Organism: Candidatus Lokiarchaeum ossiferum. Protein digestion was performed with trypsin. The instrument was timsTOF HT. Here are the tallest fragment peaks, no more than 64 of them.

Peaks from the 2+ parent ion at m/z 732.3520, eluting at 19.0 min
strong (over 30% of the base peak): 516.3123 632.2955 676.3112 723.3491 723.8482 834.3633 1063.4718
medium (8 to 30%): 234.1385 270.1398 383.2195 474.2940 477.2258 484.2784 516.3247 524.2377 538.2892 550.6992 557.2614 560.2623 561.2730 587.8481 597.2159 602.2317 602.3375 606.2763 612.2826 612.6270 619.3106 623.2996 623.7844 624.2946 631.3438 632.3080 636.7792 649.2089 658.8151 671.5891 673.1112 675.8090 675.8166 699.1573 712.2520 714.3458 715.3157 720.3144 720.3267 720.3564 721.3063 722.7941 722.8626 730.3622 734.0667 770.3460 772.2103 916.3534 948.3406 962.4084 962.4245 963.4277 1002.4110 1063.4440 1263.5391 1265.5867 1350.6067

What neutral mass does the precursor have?
Neutral mass = 2 × (m/z − 1.00728) = 1462.689 Da.

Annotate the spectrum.
477.2258 y_4; 720.3144 y_6 +DQ; 834.3633 y_7 +N; 962.4245 y_8 +Q; 1063.4718 y_9 +T; 632.2955 y_11 2+ +SL; 1350.6067 y_12 +S; 675.8090 y_12 2+; 623.2996 y_11-H2O 2+; 623.7844 y_11-NH3 2+; 270.1398 b_3-H2O; 484.2784 b_5-H2O; 723.3491 precursor-H2O 2+; 723.8482 precursor-NH3 2+

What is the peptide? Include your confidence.
ISSLTQNDQNESK
Est. probability: 0.99

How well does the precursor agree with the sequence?
Against the calculated m/z of 732.3523, the error is -0.4 ppm.